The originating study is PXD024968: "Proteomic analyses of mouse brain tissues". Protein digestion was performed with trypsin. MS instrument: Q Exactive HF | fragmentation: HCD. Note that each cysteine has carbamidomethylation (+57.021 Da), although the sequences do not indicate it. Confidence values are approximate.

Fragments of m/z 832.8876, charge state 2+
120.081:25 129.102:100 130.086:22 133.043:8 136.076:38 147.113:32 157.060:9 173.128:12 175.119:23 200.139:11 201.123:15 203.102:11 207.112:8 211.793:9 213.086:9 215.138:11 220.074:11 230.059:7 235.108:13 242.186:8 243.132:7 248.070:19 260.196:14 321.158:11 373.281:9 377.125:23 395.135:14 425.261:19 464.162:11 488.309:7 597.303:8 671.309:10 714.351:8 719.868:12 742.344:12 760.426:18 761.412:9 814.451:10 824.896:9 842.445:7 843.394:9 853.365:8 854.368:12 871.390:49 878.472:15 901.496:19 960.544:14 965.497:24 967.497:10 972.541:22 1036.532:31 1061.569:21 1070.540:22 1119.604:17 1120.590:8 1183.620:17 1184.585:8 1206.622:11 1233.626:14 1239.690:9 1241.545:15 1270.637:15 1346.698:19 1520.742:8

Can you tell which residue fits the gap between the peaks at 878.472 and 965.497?
A gap of 87.025 fits serine (S), residue mass 87.032.

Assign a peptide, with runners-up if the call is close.
CSFSFASGTAM[Oxidation]LELK
Est. probability: 98%

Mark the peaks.
immonium F 120.081, y1-H2O 129.102, y1-NH3 130.086, a1 133.043, y1 147.113, a2 220.074, b2-H2O 230.059, y2-H2O 242.186, b2 248.070, y2 260.196, b3-H2O 377.125, b3 395.135, b4-H2O 464.162, y8 878.472, y9-CH4SO 901.496, y9 965.497, y10-CH4SO 972.541, y10 1036.532, y11-CH4SO 1119.604, y12 1270.637

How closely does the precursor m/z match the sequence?
The calculated value is m/z 832.8866, and the resulting error is +1.2 ppm.

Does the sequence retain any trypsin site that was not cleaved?
None present.

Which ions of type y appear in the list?
y1, y2, y8, y9, y10 and y12.